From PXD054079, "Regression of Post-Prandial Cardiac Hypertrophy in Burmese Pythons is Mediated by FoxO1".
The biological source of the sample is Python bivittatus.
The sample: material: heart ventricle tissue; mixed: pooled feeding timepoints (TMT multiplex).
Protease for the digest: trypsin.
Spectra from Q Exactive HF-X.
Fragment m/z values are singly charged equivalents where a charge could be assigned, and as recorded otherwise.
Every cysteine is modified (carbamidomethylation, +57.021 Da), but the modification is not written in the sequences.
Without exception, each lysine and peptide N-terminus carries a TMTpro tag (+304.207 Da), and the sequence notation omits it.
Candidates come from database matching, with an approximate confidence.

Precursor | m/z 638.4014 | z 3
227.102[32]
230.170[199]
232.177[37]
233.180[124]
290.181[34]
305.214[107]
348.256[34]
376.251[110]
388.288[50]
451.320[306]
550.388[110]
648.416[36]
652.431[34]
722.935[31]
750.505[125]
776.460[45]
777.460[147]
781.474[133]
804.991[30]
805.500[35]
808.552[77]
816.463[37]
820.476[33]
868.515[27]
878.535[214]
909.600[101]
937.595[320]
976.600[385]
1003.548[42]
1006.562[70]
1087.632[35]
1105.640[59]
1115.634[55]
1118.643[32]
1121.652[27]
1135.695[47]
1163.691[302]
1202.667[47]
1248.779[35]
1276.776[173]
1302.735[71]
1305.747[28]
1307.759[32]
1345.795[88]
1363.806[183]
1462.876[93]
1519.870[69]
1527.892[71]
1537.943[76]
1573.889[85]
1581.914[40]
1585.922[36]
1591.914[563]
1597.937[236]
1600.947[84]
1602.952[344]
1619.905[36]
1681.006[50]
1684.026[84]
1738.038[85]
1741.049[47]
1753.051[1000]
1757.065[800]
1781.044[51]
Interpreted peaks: 451.320 is y1 +K, 550.388 is y2 +V, 750.505 is y4 +LS, 976.600 is y6 +PE, 1105.640 is y7 +E, 1537.943 is y8 +K, 376.251 is b1 +A, 808.552 is b2 +K, 937.595 is b3 +E, 1163.691 is b5 +PE, 1276.776 is b6 +L, 1363.806 is b7 +S, 1462.876 is b8 +V, 1087.632 is y7-H2O, 1345.795 is b7-H2O, 722.935 is b8-H2O 2+, 348.256 is a1, 909.600 is a3, 1135.695 is a5, 1248.779 is a6, 305.214 is intact tag
Leading candidate: AKEPELSVK (prob. 0.99)
Mods: only the fixed ones | Chemical formula: C68[13C]21H152N14[15N]6O24 | Calculated monoisotopic mass: 1912.1815 Da | Precursor mass error: +0.5 ppm | Share of listed intensity explained: 34% | Protein match: Endonuclease domain-containing 1 protein (ENDOD1, A0A9F2R5K4) | Measured neutral mass: 1912.182 Da | Residues whose order the peaks leave open: P4-E5